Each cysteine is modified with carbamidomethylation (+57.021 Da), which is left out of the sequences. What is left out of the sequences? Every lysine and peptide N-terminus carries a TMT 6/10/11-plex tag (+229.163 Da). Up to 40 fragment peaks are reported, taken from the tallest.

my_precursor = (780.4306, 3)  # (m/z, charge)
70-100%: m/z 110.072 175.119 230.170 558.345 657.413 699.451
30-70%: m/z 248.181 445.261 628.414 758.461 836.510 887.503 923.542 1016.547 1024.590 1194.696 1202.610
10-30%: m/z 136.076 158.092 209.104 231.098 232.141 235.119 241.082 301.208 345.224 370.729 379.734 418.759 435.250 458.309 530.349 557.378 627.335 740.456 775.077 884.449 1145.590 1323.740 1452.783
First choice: ASGIVTEEEGLTSHAAVIGLR
Chance of being right: 0.99
Lower-ranked matches: none close
Mods: only the fixed ones
Calculated monoisotopic mass: 2338.2695 Da
Precursor mass error: +0.2 ppm
Cleavages seen: 18 of 20
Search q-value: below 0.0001
Protein match: Pyruvate kinase (Synpcc7942_0098, Q31S39)
Residues: 527-547
Protein's organism: Synechococcus elongatus
Fragment ions:
imm H 110.072
y1-NH3 158.092
y1 175.119
HA internal 209.104
intact tag 230.170
TE internal 231.098
b1 301.208
y3 345.224
y8 2+ 418.759
b3 445.261
y4 458.309
a4 530.349
y5 557.378
b4 558.345
y6 628.414
b5 657.413
y7 699.451
b6-H2O 740.456
b6 758.461
y8 836.510
b7 887.503
y9 923.542
b8 1016.547
y10 1024.590
b9 1145.590
y12 1194.696
b10 1202.610
y13 1323.740
y14 1452.783

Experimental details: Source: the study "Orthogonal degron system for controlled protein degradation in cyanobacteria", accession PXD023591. Organism of origin: Synechococcus elongatus PCC 7942 = FACHB-805. Protein cleavage by trypsin.